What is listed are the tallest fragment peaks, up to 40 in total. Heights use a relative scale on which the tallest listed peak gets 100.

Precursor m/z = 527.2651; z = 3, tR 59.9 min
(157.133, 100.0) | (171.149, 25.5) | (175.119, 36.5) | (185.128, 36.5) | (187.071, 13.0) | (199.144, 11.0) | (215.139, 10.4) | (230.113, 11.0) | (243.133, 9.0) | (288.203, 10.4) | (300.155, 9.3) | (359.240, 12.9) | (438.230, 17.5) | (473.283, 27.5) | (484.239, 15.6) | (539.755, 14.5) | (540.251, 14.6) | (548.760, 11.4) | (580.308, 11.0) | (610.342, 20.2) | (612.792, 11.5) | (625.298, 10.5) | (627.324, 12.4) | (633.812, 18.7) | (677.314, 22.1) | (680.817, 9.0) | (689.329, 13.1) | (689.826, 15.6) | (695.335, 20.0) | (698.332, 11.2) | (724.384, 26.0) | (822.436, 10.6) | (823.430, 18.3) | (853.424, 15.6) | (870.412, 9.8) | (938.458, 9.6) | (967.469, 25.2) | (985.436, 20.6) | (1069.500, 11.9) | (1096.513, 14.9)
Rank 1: ALEGLENENHNALR [99%]
Precursor mass error: -1.0 ppm
Backbone bonds with an ion: 11 of 13
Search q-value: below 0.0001
Source protein: site-specific DNA-methyltransferase (adenine-specific) (hsdM, Q5LPW6)
Protein positions: 112-125
Protein's organism: Ruegeria pomeroyi
Measured neutral mass: 1578.773 Da
Order not fixed by the main ion series: A1-L2, G4-L5
Matched peaks:
ion	m/z
y1	175.12
y2	288.20
y3	359.24
y4	473.28
y5	610.34
y6	724.38
y7	853.42
y8	967.47
y8²⁺	484.24
y9	1096.51
y9²⁺	548.76
y11²⁺	633.81
y12²⁺	698.33
b2	185.13
y9-H2O²⁺	539.76
y9-NH3²⁺	540.25
y11-NH3²⁺	625.30
y12-H2O²⁺	689.33
y12-NH3²⁺	689.83
a2	157.13
EG internal	187.07
LE-CO internal	215.14
LE internal	243.13
LEG internal	300.16
Likely interfering peptide: KGDIVMDKDEYIR/3 at m/z 527.94, with y4 580.31, y5 695.34, y6 823.43, y7 938.46, y8 1069.50

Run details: Species listed for the study: Alteromonas macleodii and Ruegeria pomeroyi DSS-3. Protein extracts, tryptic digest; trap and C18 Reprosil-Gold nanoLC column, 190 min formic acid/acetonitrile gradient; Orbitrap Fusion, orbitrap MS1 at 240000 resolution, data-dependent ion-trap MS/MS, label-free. Sample details: strain: DSS-3; material: cells; medium: acetate. Protein cleavage by trypsin. Spectra from Orbitrap Fusion.